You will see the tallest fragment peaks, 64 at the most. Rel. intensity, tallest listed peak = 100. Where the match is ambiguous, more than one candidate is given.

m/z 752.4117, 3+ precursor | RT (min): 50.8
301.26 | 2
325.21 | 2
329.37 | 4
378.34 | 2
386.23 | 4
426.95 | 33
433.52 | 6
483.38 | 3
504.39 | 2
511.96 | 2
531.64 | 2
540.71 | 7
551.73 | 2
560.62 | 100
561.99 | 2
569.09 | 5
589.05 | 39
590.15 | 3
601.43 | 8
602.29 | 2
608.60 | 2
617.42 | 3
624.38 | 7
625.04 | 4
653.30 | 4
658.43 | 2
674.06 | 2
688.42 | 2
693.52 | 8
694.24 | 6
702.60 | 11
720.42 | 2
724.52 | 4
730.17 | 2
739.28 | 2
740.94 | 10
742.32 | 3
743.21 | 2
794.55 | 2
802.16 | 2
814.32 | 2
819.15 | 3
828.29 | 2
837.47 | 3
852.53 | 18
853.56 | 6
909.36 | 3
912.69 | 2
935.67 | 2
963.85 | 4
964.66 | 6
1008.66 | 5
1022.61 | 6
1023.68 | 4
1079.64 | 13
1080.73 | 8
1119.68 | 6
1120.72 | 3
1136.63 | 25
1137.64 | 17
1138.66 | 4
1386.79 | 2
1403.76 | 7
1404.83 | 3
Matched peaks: 560.62 y10^2, 589.05 y11^2, 426.95 y7^2, 1136.63 b11, 852.53 y7, 1137.64 b11 iso1, 1079.64 b10, 702.60 b14^2, 1080.73 b10 iso1, 601.43 y4, 693.52 b14-H2O^2, 624.38 y12^2, 1403.76 b14, 853.56 y7 iso1, 1119.68 y10, 1022.61 y9, 1008.66 b9, 1023.68 y9 iso1, 653.30 b5, 386.23 b2, 329.37 b1, 617.42 b12^2, 837.47 b7, 819.15 b17-H2O^2, 1120.72 y10 iso1, 1404.83 b14 iso1, 483.38 b3, 504.39 y3, 511.96 y9^2, 674.06 b13^2, 602.29 y4 iso1, 378.34 y6^2, 658.43 y5
Best match: (tmt)-VGPP(ox)GPSGNAGPP(ox)GPPGPAGK(tmt), probability 70%

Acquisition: Source organism: Homo sapiens. The protease used was trypsin. Instrument used: Orbitrap Fusion Lumos. Fragmentation used: CID. Expect fragment mass errors of up to 0.5 m/z.